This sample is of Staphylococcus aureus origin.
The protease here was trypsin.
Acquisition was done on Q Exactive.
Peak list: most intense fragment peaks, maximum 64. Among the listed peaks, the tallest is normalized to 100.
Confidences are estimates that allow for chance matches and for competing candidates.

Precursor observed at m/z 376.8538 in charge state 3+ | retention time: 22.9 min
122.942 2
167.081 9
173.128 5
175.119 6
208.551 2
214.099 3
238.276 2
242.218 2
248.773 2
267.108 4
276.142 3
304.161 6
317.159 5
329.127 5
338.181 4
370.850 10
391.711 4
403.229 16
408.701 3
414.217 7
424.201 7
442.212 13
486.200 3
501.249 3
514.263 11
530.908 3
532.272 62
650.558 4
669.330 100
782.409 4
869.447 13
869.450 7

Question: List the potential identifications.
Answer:
  QMSIHEVER [almost certain, 99%]

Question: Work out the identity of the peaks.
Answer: 175.12 is y1, 267.11 is HE internal, 304.16 is y2, 329.13 is b3-H2O, 338.18 is SIH internal, 370.85 is prec-H2O 3+, 391.71 is y6 2+, 403.23 is y3, 442.21 is b4-H2O, 514.26 is y4-H2O, 532.27 is y4, 669.33 is y5, 782.41 is y6, 869.45 is y7

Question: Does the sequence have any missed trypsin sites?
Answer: Missed cleavages: none.

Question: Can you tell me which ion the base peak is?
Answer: The ion y5 gives the peak at m/z 669.330; it corresponds to the last 5 residues (HEVER), charge 1+.

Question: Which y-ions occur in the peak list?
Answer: y1, y2, y3, y4, y5, y6 and y7.

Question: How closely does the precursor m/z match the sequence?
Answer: The calculated m/z equals 376.8537; accordingly, the error equals +0.2 ppm.